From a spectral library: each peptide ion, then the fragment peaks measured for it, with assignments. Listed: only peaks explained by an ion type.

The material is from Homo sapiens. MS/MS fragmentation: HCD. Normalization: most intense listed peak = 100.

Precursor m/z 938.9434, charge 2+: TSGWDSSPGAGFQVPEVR
MZ 159.092 rel 22 ann W immonium
MZ 161.092 rel 3 ann a2
MZ 171.076 rel 3 ann b2-H2O
MZ 175.119 rel 8 ann y1
MZ 189.087 rel 4 ann b2
MZ 216.113 rel 7 ann internal GW-CO
MZ 226.119 rel 2 ann internal PGA
MZ 228.098 rel 8 ann b3-H2O
MZ 244.108 rel 10 ann internal GW
MZ 246.109 rel 3 ann b3
MZ 274.187 rel 20 ann y2
MZ 302.113 rel 7 ann internal WD
MZ 331.140 rel 5 ann internal SGW
MZ 359.135 rel 6 ann internal GWD
MZ 404.193 rel 10 ann a4
MZ 430.208 rel 3 ann internal PGAGF
MZ 432.187 rel 5 ann b4
MZ 446.166 rel 7 ann internal SGWD
MZ 483.256 rel 7 ann y4-NH3
MZ 500.282 rel 49 ann y4
MZ 529.204 rel 3 ann b5-H2O
MZ 547.215 rel 6 ann b5
MZ 558.267 rel 7 ann internal PGAGFQ
MZ 578.808 rel 5 ann y11²⁺
MZ 599.351 rel 9 ann y5
MZ 703.272 rel 3 ann b7-H2O
MZ 710.386 rel 2 ann y6-NH3
MZ 721.281 rel 2 ann b7
MZ 727.408 rel 8 ann y6
MZ 874.476 rel 7 ann y7
MZ 931.499 rel 18 ann y8
MZ 1002.536 rel 8 ann y9
MZ 1059.559 rel 12 ann y10
MZ 1138.605 rel 2 ann y11-H2O
MZ 1156.611 rel 100 ann y11
MZ 1243.642 rel 18 ann y12
MZ 1330.677 rel 24 ann y13
MZ 1445.700 rel 21 ann y14
Confidence: secure, 99%